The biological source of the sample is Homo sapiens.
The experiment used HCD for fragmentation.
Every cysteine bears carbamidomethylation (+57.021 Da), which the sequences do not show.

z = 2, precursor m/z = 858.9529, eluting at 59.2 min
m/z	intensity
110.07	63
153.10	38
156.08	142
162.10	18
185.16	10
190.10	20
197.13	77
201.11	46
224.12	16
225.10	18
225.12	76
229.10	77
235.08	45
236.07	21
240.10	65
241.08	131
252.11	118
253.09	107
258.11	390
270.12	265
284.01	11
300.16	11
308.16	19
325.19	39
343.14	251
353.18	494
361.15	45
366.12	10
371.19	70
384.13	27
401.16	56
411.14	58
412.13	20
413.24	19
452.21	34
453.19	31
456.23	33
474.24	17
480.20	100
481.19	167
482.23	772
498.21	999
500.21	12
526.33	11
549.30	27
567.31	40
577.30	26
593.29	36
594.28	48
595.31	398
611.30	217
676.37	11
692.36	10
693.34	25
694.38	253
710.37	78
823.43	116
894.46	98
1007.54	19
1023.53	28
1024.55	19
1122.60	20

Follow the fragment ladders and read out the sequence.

Converting the precursor at m/z 858.9529 (2+) to neutral mass gives 1715.891 Da.

Take water plus a proton (19.018) as the start and read the y series from the C-terminus:
y1 156.08: +137.06 = H
y2 270.12: +114.04 = N
y3 401.16: +131.04 = M
y4 498.21: +97.05 = P
y5 611.30: +113.09 = L/I
y6 710.37: +99.07 = V
y ion 1023.53: +313.16 = a stretch of undetermined residues
y ion 1122.60: +99.07 = V
Difference between MH+ and the last y ion: 594.30 = a stretch of undetermined residues

b series from the N-terminal end, starting value H+ (1.007):
b ion 225.12: +224.11 = a stretch of undetermined residues
b ion 353.18: +128.06 = Q
b ion 482.23: +129.05 = E
b ion 595.31: +113.08 = L/I
b ion 694.38: +99.07 = V
b ion 823.43: +129.05 = E
b ion 894.46: +71.03 = A
b ion 1007.54: +113.08 = L/I

Putting the steps together: <224.11>QELVEALVLPMNH. This is not a full sequence. Read L as L or I.

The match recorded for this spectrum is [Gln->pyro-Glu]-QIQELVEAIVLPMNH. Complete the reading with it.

224.11 = [Gln->pyro-Glu]-QI (calculated 224.116)
The peptide's calculated mass is 1715.892 Da.

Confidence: 0.99
Peak assignments: 110.07 [immonium H] | 156.08 [y1] | 197.13 [a2] | 201.11 [internal PM-CO] | 225.12 [b2] | 229.10 [internal PM] | 240.10 [internal QE-H2O] | 252.11 [y2-H2O] | 253.09 [y2-NH3] | 258.11 [internal QE] | 270.12 [y2] | 300.16 [internal VEA] | 325.19 [a3] | 343.14 [internal PMN] | 353.18 [b3] | 371.19 [internal IQE] | 384.13 [y3-NH3] | 401.16 [y3] | 413.24 [internal LVEA] | 456.23 [internal LPMN] | 480.20 [y4-H2O] | 481.19 [y4-NH3] | 482.23 [b4] | 498.21 [y4] | 567.31 [a5] | 577.30 [b5-H2O] | 594.28 [y5-NH3] | 595.31 [b5] | 611.30 [y5] | 676.37 [b6-H2O] | 693.34 [y6-NH3] | 694.38 [b6] | 710.37 [y6] | 823.43 [b7] | 894.46 [b8] | 1007.54 [b9] | 1023.53 [y9] | 1122.60 [y10]